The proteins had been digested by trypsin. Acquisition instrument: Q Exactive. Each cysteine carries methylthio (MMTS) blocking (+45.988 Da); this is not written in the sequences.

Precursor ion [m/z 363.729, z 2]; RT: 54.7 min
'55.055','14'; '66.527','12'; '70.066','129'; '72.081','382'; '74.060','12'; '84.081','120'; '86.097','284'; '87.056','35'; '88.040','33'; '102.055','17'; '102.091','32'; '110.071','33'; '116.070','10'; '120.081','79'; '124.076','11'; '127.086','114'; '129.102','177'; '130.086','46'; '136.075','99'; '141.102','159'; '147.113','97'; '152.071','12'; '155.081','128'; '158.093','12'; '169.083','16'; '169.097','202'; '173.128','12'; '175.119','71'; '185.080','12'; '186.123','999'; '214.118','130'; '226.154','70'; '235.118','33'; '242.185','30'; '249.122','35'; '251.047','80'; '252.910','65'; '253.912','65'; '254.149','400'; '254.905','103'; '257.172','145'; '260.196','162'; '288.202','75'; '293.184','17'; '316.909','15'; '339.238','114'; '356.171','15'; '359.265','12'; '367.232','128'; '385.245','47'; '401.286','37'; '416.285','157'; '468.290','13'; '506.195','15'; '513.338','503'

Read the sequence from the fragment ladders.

Precursor: m/z 363.729; charge: 2+; neutral mass: 725.443 Da.

y fragments, read from the C-terminus, starting with one water and one proton (19.018):
y1 147.113: +128.095 = K
y2 260.196: +113.083 = L/I
y3 359.265: +99.069 = V
y4 416.285: +57.020 = G
y5 513.338: +97.053 = P
Last y ion to whole peptide (MH+): 213.11 = perhaps G + R, or N + V (order unknown)

Putting the steps together: {213.11}PGVLK. This is not a full sequence. L stands for leucine or isoleucine, which have the same mass.

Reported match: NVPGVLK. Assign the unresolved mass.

Gap 213.11 -> NV (213.111)
Its calculated mass is 725.444 Da, and the precursor gives 725.443.

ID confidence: almost certain
Interpreted peaks:
imm P	70.066
imm V	72.081
imm K-NH3	84.081
imm L/I	86.097
a1+	87.056
int. PG-CO	127.086
y1-H2O+	129.102
y1-NH3+	130.086
y1+	147.113
int. PG	155.081
a2+	186.123
b2+	214.118
y2-H2O+	242.185
int. VPG	254.149
y5++	257.172
y2+	260.196
y3+	359.265
int. PGVL	367.232
y4+	416.285
y5+	513.338